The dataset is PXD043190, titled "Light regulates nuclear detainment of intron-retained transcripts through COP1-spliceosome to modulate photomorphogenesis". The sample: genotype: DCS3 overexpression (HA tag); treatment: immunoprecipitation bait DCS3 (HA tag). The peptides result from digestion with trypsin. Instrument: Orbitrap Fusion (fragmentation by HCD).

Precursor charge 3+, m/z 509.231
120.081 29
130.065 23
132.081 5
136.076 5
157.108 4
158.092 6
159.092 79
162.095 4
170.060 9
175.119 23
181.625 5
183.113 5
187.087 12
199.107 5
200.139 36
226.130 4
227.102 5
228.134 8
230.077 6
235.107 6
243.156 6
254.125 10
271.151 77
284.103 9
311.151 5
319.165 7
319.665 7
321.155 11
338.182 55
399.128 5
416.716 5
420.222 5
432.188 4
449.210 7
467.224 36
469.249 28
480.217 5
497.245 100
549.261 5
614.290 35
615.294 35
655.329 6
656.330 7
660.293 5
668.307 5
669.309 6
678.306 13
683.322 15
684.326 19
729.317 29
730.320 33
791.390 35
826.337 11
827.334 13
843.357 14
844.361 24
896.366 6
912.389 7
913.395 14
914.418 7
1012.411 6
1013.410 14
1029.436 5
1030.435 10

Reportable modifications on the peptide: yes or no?
Negative.

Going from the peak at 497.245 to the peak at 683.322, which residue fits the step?
The two peaks differ by 186.077; this matches tryptophan (W), residue mass 186.079.

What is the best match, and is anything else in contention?
RNPEWNDFEYR
Chance of being right: 0.99

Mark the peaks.
120.081 Imm-F
136.076 Imm-Y
157.108 y1-H2O
158.092 y1-NH3
159.092 Imm-W
175.119 y1
199.107 internal PE-CO
227.102 internal PE
230.077 internal ND
243.156 a2
254.125 b2-NH3
271.151 b2
321.155 y2-NH3
338.182 y2
449.210 y3-H2O
467.224 y3
469.249 a4
480.217 b4-NH3
497.245 b4
614.290 y4
655.329 a5
683.322 b5
729.317 y5
826.337 y6-NH3
843.357 y6
912.389 b7
1012.411 y7-NH3
1029.436 y7

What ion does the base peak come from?
It is b4 at m/z 497.245: the first 4 residues (RNPE), charge 1+.

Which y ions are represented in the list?
y1, y2, y3, y4, y5, y6 and y7.

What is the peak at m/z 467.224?
The signal at m/z 467.224 corresponds to y3, namely the last 3 residues (EYR), charge 1+.

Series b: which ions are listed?
b2, b4, b5 and b7.